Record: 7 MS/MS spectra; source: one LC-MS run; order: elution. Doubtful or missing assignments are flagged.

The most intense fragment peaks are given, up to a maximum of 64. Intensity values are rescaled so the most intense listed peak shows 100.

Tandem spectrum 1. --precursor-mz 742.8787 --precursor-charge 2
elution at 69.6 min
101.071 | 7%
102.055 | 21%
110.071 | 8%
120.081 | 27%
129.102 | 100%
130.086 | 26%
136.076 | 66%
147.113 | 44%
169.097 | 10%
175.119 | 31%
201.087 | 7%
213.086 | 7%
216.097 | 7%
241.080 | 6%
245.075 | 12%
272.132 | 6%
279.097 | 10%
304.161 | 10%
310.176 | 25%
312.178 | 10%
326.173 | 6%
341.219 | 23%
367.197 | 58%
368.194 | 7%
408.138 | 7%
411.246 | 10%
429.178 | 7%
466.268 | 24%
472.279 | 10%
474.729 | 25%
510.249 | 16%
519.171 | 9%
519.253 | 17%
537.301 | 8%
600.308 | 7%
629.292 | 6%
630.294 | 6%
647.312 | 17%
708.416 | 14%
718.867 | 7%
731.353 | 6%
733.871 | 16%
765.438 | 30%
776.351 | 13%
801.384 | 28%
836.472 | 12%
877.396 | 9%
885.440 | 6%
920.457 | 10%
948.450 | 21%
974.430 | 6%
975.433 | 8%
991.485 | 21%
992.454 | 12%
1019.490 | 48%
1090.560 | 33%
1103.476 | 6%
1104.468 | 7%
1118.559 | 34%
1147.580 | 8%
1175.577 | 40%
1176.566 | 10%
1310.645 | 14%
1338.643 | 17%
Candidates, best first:
  S(fo)RVTQSNFAVGYK [weak]
  (fo)-SRVTQSNFAVGYK [very weak]
  SRVT(fo)QSNFAVGYK [very weak]
Interpreted peaks, assuming the first: {"y1-H2O": 129.102, "imm. Y": 136.076, "y3": 367.197, "b9": 1019.490, "y1": 147.113, "b11": 1175.577, "b10": 1118.559, "a10": 1090.560, "b7": 801.384, "imm. F": 120.081, "y1-NH3": 130.086, "y2": 310.176, "b8++": 474.729, "y4": 466.268, "b8": 948.450, "b12": 1338.643, "p-H2O++": 733.871, "b9++": 510.249, "a12": 1310.645, "a8": 920.457, "y5": 537.301, "a11": 1147.580, "imm. Q": 101.071, "b5": 600.308, "internal QS": 216.097, "y8": 885.440, "b2": 272.132}

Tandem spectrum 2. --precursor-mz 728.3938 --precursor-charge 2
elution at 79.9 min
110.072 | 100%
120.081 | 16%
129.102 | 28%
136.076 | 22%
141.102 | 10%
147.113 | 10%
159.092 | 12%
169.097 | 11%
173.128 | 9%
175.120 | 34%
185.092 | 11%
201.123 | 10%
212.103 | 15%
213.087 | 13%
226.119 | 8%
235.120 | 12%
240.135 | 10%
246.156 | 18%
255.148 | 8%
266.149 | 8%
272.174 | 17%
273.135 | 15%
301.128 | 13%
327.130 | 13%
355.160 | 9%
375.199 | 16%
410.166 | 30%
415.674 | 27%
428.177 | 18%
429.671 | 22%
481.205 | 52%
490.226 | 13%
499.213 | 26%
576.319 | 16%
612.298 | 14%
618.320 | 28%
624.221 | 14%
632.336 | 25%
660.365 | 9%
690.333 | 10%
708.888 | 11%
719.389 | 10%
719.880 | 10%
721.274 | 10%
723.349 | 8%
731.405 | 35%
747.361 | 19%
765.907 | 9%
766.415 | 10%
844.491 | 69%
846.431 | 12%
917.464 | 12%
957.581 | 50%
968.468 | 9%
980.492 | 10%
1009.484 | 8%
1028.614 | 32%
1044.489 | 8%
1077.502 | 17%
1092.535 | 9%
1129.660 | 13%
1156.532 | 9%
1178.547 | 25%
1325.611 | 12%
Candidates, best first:
  (fo)-SPNTAILIKDEAR [strong]
Interpreted peaks: {"y7": 844.491, "b5-H2O": 481.205, "y8": 957.581, "y6": 731.405, "y1": 175.120, "y9": 1028.614, "b4-H2O": 410.166, "y5": 618.320, "b5": 499.213, "b12-H2O++": 632.336, "y2": 246.156, "b4": 428.177, "y3": 375.199, "internal PN": 212.103, "b6": 612.298, "b3": 327.130, "y10": 1129.660, "b2": 213.087, "y4": 490.226, "a2": 185.092, "p-H2O++": 719.389, "p-NH3++": 719.880}

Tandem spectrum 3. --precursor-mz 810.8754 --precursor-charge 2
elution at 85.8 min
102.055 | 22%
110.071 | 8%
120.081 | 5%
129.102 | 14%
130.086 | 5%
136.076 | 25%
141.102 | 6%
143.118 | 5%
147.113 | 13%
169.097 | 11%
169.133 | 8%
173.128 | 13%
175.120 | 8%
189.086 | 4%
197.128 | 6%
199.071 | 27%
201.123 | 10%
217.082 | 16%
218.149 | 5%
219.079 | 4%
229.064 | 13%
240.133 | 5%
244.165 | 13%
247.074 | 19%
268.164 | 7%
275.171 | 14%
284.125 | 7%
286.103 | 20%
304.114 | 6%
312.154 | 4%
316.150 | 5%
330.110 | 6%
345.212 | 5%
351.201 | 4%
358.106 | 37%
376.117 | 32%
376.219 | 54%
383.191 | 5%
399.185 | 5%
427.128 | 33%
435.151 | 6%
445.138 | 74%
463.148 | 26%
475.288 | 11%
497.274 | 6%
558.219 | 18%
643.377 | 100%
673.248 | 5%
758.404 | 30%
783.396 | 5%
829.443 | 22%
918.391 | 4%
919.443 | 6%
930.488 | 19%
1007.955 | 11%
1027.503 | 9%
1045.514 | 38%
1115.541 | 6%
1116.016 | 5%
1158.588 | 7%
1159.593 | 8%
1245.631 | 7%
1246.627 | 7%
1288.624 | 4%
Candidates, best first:
  (fo)-MSESLDTADPAVTGAK [moderate]
  MS(fo)ESLDTADPAVTGAK [very weak]
Interpreted peaks, assuming the first: {"y7": 643.377, "b4-H2O": 445.138, "y4": 376.219, "y11": 1045.514, "b3-H2O": 358.106, "b3": 376.117, "y8": 758.404, "internal SE-H2O": 199.071, "b4": 463.148, "y9": 829.443, "imm. E": 102.055, "internal SES-H2O": 286.103, "y10": 930.488, "b2": 247.074, "b5-H2O": 558.219, "internal SE": 217.082, "y3": 275.171, "y1-H2O": 129.102, "y1": 147.113, "b2-H2O": 229.064, "internal PA": 169.097, "y5": 475.288, "y2-NH3": 201.123, "y11-H2O": 1027.503, "internal ADP": 284.125, "y13 M+1": 1246.627, "internal PAV": 268.164, "y13": 1245.631, "internal SES": 304.114, "internal PAVTGA": 497.274, "internal PA-CO": 141.102, "a4": 435.151, "b6-H2O": 673.248, "y1-NH3": 130.086, "internal DPAV": 383.191, "y2": 218.149, "internal SLD": 316.150, "a2": 219.079, "internal SE-CO": 189.086}

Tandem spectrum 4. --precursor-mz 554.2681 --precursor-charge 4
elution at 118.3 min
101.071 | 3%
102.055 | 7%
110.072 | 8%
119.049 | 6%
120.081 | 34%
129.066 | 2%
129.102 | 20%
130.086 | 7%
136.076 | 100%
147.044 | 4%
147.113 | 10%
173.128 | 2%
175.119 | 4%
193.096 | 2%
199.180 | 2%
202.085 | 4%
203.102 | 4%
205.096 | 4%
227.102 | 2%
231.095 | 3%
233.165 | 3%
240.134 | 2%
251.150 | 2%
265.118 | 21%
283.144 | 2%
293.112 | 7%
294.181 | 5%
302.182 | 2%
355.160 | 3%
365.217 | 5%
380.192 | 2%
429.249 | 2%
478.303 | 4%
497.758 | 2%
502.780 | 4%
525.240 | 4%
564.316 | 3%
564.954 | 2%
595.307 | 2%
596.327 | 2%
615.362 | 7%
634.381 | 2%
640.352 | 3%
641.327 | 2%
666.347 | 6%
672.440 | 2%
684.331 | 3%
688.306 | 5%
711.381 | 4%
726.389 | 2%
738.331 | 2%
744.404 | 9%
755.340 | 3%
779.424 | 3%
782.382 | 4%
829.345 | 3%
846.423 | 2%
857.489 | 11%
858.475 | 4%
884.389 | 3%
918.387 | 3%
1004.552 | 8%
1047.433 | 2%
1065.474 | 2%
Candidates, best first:
  YETEKNN(-nh3)GAGYFLEHLAFK [very weak]
  YETEKN(-nh3)NGAGYFLEHLAFK [very weak]
Interpreted peaks, assuming the first: {"imm. Y": 136.076, "imm. F": 120.081, "a2": 265.118, "y1-H2O": 129.102, "y7": 857.489, "y1": 147.113, "y6": 744.404, "y8": 1004.552, "imm. H": 110.072, "b2": 293.112, "y5": 615.362, "imm. E": 102.055, "y1-NH3": 130.086, "y2": 294.181, "y3": 365.217, "y4": 478.303, "y8++": 502.780, "y14++": 782.382, "internal ET-CO": 203.102, "y18+++": 684.331, "internal GA-CO": 101.071, "internal ET": 231.095, "y15++": 846.423, "internal LEH": 380.192, "y17+++": 641.327, "y7++": 429.249, "internal GA": 129.066, "internal HL": 251.150, "b10": 1047.433, "y6-H2O": 726.389}

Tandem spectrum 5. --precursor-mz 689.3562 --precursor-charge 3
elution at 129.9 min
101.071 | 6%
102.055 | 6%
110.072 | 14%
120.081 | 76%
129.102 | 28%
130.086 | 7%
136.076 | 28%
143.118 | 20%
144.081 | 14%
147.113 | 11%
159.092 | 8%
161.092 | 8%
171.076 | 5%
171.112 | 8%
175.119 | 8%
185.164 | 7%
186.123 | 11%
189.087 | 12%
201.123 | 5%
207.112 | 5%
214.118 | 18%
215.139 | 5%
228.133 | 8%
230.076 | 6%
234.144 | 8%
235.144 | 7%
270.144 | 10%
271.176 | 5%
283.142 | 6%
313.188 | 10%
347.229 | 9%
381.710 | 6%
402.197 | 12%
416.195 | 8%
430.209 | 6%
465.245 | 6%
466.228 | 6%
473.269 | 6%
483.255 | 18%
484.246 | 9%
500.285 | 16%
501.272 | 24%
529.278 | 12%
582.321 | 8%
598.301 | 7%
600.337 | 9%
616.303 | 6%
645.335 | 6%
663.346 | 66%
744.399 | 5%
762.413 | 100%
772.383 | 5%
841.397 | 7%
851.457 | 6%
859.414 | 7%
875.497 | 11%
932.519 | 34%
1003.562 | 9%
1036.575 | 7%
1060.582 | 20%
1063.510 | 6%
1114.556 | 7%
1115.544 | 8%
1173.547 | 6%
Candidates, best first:
  TSVNVVGDSFGAGIVYH(ox)LSK [strong]
Interpreted peaks: {"y6": 762.413, "imm. F": 120.081, "y5": 663.346, "y8": 932.519, "y1-H2O": 129.102, "imm. Y": 136.076, "b5": 501.272, "y10": 1060.582, "internal GI-CO": 143.118, "internal VN": 214.118, "b5-H2O": 483.255, "y4": 500.285, "imm. H": 110.072, "internal IVYH(ox)": 529.278, "b2": 189.087, "b4": 402.197, "y1": 147.113, "y7": 875.497, "internal VN-CO": 186.123, "internal VNV": 313.188, "b3-H2O": 270.144, "b6": 600.337, "b5-NH3": 484.246, "y3": 347.229, "y9": 1003.562, "internal VYH(ox)": 416.195, "a2": 161.092, "internal GI": 171.112, "b6-H2O": 582.321, "y2": 234.144, "b9-H2O": 841.397, "b9": 859.414, "y1-NH3": 130.086, "b11": 1063.510, "y6++": 381.710, "a5": 473.269, "y5-H2O": 645.335, "b13-H2O": 1173.547, "internal YH(ox)L": 430.209, "b8": 772.383, "internal LS": 201.123, "b2-H2O": 171.076, "y6-H2O": 744.399}

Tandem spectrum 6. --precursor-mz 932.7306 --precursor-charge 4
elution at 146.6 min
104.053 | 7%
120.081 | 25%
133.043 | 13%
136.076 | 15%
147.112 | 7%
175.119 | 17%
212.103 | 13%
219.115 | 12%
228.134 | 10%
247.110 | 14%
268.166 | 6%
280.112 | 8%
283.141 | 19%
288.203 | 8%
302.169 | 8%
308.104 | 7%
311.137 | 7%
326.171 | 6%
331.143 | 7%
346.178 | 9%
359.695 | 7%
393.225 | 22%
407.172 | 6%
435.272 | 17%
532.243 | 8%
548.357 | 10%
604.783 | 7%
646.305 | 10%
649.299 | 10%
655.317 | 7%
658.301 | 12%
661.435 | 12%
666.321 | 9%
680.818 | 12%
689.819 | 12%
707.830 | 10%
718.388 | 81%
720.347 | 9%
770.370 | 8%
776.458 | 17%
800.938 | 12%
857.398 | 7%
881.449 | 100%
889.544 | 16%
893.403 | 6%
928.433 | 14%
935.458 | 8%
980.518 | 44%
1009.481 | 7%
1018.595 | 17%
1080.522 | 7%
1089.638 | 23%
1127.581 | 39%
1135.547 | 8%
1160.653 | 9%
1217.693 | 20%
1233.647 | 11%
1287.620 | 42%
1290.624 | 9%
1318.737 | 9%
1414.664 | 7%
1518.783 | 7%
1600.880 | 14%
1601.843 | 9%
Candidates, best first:
  PVAATNSESAMQQVLDNLGSLPNATGAAELDLIFLR selected as M+1 [very strong]
Interpreted peaks: {"imm. F": 120.081, "y9": 1089.638, "y11": 1217.693, "internal PNA": 283.141, "y6": 776.458, "y8": 1018.595, "y1": 175.119, "y3": 435.272, "y7": 889.544, "y15": 1600.880, "b10": 928.433, "y5": 661.435, "y15++": 800.938, "y4": 548.357, "y12": 1318.737, "y10": 1160.653, "b8": 770.370, "y2": 288.203, "imm. M": 104.053, "b14": 1414.664, "internal AMQ": 331.143, "b9": 857.398, "b3": 268.166}

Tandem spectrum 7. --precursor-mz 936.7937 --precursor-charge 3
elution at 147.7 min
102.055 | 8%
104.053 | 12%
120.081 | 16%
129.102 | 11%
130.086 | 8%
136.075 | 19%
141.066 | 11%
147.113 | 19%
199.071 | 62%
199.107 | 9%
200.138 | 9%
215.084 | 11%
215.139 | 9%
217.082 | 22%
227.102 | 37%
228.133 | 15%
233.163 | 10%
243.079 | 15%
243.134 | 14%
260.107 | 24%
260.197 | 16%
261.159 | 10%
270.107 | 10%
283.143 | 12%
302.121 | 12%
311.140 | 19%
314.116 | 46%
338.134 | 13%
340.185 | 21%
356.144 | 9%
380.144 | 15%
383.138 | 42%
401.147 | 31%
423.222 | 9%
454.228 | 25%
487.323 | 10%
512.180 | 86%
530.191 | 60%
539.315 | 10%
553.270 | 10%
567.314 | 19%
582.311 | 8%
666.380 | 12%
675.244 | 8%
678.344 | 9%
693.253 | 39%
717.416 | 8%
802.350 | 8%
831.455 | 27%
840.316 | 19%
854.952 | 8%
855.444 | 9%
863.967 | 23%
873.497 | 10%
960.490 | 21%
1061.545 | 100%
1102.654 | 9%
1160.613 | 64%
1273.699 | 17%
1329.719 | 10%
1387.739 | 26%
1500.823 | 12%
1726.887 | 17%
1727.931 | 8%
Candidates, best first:
  C(pyrocam)VASEYFLEPEINLVTENTENILK [moderate]
Interpreted peaks: {"y9": 1061.545, "b5-H2O": 512.180, "y10": 1160.613, "internal SE-H2O": 199.071, "b5": 530.191, "b3": 314.116, "b4-H2O": 383.138, "b6": 693.253, "internal EP": 227.102, "b4": 401.147, "y7": 831.455, "y12": 1387.739, "internal PEIN": 454.228, "y15++": 863.967, "internal SE": 217.082, "y8": 960.490, "internal LEP": 340.185, "internal PEINL": 567.314, "y1": 147.113, "imm. Y": 136.075, "internal YF": 311.140, "b7": 840.316, "y11": 1273.699, "imm. F": 120.081, "y2": 260.197, "b2": 243.079, "internal IN": 228.133, "internal SEY": 380.144, "internal LE": 243.134, "internal EPE-H2O": 338.134, "internal PEINLV": 666.380, "internal YF-CO": 283.143, "y13": 1500.823, "a2": 215.084, "y1-H2O": 129.102, "internal FL": 261.159, "internal FL-CO": 233.163, "y4": 487.323, "internal EPE": 356.144, "y15-NH3++": 855.444, "internal LE-CO": 215.139, "internal EP-CO": 199.107, "internal IN-CO": 200.138, "y6": 717.416, "b6-H2O": 675.244, "y15-H2O++": 854.952, "y1-NH3": 130.086, "imm. E": 102.055}

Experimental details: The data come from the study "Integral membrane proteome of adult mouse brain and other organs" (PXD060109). Species sampled: Mus musculus. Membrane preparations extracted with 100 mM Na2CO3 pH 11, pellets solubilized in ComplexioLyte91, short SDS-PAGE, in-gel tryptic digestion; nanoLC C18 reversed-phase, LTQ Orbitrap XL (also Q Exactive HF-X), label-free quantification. Conditions of this sample: genotype: wild type; material: forebrain; extract: integral membrane fraction (carbonate-extracted); time: adult. Peptides were produced with trypsin as the protease.